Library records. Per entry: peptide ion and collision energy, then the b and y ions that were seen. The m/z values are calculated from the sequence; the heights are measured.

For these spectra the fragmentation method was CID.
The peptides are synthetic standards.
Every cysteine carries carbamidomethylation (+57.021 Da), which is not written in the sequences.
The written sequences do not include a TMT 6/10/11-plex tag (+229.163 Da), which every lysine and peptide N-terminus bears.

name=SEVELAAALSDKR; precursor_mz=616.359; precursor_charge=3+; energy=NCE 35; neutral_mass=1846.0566
peak  M/Z  height  ion
1  175.119  263  y1
2  266.692  9737  y2^2
3  317.202  526  b1
4  424.264  3685  y5^2
5  446.245  1052  b2
6  459.782  526  y6^2
7  495.301  526  y7^2
8  532.377  2368  y2
9  545.313  790  b3
10  587.361  10000  y9^2
11  647.404  263  y3
12  651.883  526  y10^2
13  674.356  3685  b4
14  701.417  1579  y11^2
15  734.436  790  y4
16  765.938  790  y12^2
17  787.440  1579  b5
18  836.980  2632  b12^2
19  847.520  1316  y5
20  858.477  1316  b6
21  918.557  263  y6
22  929.514  1052  b7
23  989.594  526  y7
24  1000.551  1579  b8
25  1060.631  263  y8
26  1113.635  790  b9
27  1315.694  4737  b11
$$$$

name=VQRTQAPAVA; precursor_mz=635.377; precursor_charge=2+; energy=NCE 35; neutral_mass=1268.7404
peak  M/Z  height  ion
1  329.239  400  b1
2  357.213  600  y4
3  421.756  800  b5^2
4  428.250  100  y5
5  457.297  1400  b2
6  505.801  1200  b7^2
7  541.319  10000  b8^2
8  556.309  100  y6
9  590.854  8198  b9^2
10  613.398  1200  b3
11  714.446  100  b4
12  813.458  200  y8
13  842.505  500  b5
14  913.542  1500  b6
15  941.516  800  y9
16  1081.632  600  b8
$$$$

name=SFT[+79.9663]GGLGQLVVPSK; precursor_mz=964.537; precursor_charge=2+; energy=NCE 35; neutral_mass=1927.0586
peak  M/Z  height  ion
1  317.202  100  b1
2  376.276  1300  y1
3  463.308  300  y2
4  464.271  300  b2
5  528.834  200  y8^2
6  560.361  10000  y3
7  645.285  200  b3
8  659.429  3301  y4
9  702.306  100  b4
10  758.497  1300  y5
11  759.328  700  b5
12  871.581  1801  y6
13  872.412  1400  b6
14  929.433  500  b7
15  999.640  400  y7
16  1056.661  1300  y8
17  1057.492  1300  b8
18  1169.745  300  y9
19  1170.576  900  b9
20  1226.767  300  y10
21  1269.644  2100  b10
22  1283.788  3701  y11
23  1368.713  4600  b11
24  1552.797  100  b13
$$$$